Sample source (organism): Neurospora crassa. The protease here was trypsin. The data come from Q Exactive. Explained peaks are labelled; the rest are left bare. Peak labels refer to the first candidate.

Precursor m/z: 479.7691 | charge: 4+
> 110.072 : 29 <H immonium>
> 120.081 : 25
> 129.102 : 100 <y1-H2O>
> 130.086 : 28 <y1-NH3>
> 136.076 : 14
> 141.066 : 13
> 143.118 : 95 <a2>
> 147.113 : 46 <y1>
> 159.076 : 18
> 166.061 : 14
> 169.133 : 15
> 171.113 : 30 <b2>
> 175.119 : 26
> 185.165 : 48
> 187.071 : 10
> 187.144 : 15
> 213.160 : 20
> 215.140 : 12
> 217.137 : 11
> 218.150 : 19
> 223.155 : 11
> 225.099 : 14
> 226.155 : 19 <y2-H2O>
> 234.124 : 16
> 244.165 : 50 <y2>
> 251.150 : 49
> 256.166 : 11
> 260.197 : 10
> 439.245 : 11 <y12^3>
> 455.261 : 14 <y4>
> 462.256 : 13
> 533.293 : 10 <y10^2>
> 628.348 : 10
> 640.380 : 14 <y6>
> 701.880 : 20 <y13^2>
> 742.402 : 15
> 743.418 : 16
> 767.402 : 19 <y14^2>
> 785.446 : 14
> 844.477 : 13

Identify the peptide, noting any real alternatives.
AVVLMSHLGRPDGKPNPK (prob. 99%)

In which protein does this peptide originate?
Phosphoglycerate kinase (pgk-1, P38667), residues 58 to 75.